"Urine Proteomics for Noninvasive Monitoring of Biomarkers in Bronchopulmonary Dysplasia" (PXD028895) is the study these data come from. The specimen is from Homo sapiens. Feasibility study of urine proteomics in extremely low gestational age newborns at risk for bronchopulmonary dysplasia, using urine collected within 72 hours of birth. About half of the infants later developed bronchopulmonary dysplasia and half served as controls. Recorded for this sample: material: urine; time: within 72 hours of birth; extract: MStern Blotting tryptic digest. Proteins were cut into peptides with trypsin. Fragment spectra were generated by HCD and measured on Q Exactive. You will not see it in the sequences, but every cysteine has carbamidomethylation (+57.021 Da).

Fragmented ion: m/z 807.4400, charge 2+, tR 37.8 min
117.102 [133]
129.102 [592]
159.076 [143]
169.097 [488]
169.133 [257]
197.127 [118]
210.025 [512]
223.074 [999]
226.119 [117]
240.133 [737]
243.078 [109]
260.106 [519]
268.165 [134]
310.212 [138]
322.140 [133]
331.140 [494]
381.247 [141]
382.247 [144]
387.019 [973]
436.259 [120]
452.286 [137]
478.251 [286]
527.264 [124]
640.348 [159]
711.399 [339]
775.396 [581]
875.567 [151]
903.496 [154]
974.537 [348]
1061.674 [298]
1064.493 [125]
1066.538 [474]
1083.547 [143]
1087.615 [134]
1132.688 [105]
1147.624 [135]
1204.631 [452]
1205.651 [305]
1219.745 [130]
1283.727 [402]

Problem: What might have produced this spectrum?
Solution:
- VCAPVLAKPGVISVM(ox)G (98%)

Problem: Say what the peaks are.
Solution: 223.074 is y_2 +M(ox)G | 322.140 is y_3 +V | 775.396 is y_8 | 903.496 is y_9 +K | 974.537 is y_10 +A | 1087.615 is y_11 +L | 1283.727 is y_13 +PV | 260.106 is b_2 +VC | 331.140 is b_3 +A | 527.264 is b_5 +PV | 640.348 is b_6 +L | 711.399 is b_7 +A | 159.076 is y_2-CH4SO | 1219.745 is y_13-CH4SO | 268.165 is int(APV) | 310.212 is int(PVL) | 381.247 is int(APVL)

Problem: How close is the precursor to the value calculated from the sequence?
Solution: Error -1.6 ppm vs. calculated m/z 807.4413.